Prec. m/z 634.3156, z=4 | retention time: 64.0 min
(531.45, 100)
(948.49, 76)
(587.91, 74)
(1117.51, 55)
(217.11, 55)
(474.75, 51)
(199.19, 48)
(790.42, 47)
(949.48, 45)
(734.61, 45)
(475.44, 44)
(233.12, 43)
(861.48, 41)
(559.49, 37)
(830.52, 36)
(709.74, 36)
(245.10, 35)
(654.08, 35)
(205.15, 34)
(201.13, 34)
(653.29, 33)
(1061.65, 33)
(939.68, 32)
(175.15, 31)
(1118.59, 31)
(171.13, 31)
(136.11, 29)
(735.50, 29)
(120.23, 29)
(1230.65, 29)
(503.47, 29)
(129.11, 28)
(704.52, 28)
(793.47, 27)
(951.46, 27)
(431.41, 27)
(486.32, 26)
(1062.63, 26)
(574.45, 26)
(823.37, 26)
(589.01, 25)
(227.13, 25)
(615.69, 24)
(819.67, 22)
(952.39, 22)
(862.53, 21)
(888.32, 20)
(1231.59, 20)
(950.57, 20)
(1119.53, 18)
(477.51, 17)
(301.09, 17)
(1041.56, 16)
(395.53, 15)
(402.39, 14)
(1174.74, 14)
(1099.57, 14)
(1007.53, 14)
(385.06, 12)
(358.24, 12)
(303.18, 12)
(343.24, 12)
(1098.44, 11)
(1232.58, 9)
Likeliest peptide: DRDIYITANGIDDLALEDDQIR (confidence 0.30) or QQQPT[Phospho]RELLQDIGDTLSRAER (confidence 0.05)
More than one sequence is compatible with the scan.
Peak identities, assuming the first:
(531.45, 100) <y4>
(948.49, 76) <b8>
(587.91, 74) <unknown>
(1117.51, 55) <unknown>
(217.11, 55) <unknown>
(474.75, 51) <b8^2+>
(199.19, 48) <unknown>
(790.42, 47) <unknown>
(949.48, 45) <b8 M+1>
(734.61, 45) <unknown>
(475.44, 44) <unknown>
(233.12, 43) <unknown>
(861.48, 41) <unknown>
(559.49, 37) <unknown>
(830.52, 36) <unknown>
(709.74, 36) <unknown>
(245.10, 35) <unknown>
(654.08, 35) <unknown>
(205.15, 34) <unknown>
(201.13, 34) <unknown>
(653.29, 33) <unknown>
(1061.65, 33) <unknown>
(939.68, 32) <unknown>
(175.15, 31) <y1>
(1118.59, 31) <unknown>
(171.13, 31) <unknown>
(136.11, 29) <imm(Y)>
(735.50, 29) <unknown>
(120.23, 29) <unknown>
(1230.65, 29) <unknown>
(503.47, 29) <unknown>
(129.11, 28) <unknown>
(704.52, 28) <unknown>
(793.47, 27) <unknown>
(951.46, 27) <unknown>
(431.41, 27) <unknown>
(486.32, 26) <unknown>
(1062.63, 26) <unknown>
(574.45, 26) <unknown>
(823.37, 26) <unknown>
(589.01, 25) <unknown>
(227.13, 25) <unknown>
(615.69, 24) <unknown>
(819.67, 22) <unknown>
(952.39, 22) <unknown>
(862.53, 21) <unknown>
(888.32, 20) <y7>
(1231.59, 20) <unknown>
(950.57, 20) <unknown>
(1119.53, 18) <unknown>
(477.51, 17) <unknown>
(301.09, 17) <unknown>
(1041.56, 16) <unknown>
(395.53, 15) <unknown>
(402.39, 14) <unknown>
(1174.74, 14) <unknown>
(1099.57, 14) <unknown>
(1007.53, 14) <unknown>
(385.06, 12) <unknown>
(358.24, 12) <unknown>
(303.18, 12) <unknown>
(343.24, 12) <unknown>
(1098.44, 11) <unknown>
(1232.58, 9) <unknown>

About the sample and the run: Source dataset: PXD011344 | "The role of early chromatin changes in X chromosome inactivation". Biological source: Mus musculus. Protease for the digest: trypsin. Spectra were acquired by HCD fragmentation; the instrument was Orbitrap Fusion. Fragment masses are of low resolution, good to about 0.5 m/z.